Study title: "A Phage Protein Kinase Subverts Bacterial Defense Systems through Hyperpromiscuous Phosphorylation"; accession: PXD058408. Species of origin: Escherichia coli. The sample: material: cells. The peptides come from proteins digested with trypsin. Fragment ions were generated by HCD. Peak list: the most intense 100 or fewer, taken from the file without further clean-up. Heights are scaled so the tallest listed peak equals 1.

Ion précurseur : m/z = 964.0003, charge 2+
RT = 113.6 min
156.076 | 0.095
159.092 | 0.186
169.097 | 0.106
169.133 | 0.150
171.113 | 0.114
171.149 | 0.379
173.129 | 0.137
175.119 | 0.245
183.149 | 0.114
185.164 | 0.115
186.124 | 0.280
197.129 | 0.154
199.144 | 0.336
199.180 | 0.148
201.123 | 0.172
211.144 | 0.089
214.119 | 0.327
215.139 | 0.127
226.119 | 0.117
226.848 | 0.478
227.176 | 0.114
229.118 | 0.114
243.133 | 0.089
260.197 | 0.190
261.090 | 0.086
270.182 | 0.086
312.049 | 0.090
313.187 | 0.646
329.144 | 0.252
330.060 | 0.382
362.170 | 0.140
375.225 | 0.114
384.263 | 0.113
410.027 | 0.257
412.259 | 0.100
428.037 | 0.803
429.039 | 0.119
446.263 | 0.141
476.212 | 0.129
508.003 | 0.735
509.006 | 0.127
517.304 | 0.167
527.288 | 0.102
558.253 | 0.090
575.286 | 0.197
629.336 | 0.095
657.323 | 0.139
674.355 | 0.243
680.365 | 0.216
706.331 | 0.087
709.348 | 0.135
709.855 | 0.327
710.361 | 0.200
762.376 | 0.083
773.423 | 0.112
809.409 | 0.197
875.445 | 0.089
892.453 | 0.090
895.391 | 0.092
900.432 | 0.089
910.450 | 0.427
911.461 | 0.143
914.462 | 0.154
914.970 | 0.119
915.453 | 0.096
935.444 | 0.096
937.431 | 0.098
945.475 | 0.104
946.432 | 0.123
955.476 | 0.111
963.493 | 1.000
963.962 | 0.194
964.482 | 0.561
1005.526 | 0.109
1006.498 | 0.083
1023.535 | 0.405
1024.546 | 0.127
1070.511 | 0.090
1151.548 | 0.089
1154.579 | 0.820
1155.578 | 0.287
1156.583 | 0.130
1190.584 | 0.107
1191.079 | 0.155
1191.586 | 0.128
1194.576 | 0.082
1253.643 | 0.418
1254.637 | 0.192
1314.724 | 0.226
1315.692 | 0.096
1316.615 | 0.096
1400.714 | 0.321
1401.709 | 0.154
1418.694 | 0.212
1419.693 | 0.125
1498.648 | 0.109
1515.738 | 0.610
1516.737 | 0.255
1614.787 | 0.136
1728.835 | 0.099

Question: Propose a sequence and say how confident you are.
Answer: VVNVDFVMLTEYAADIK
Probability: 0.99

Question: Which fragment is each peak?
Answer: y10 = 1154.579, b3 = 313.187, y13 = 1515.738, y8 = 910.450, y11 = 1253.643, y9 = 1023.535, a2 = 171.149, b2 = 199.144, y12 = 1400.714, y10 isotope = 1155.578, y13 isotope = 1516.737, int(NVD) = 329.144, b6 = 674.355, y6 = 680.365, y7 = 809.409, y11 isotope = 1254.637, y2 = 260.197, y5 = 517.304, y12 isotope = 1401.709, y16++ = 914.462, y8 isotope = 911.461, y4 = 446.263, int(VDF) = 362.170, b6-NH3 = 657.323, y14 = 1614.787, y10 2nd isotope = 1156.583, int(NVDF) = 476.212, y9 isotope = 1024.546, y16++ isotope = 914.970, y3 = 375.225, a4 = 384.263, b7 = 773.423, parent-NH3++ = 955.476, y9-H2O = 1005.526, b5 = 527.288, b4 = 412.259, y15 = 1728.835, y8-H2O = 892.453, y9-NH3 = 1006.498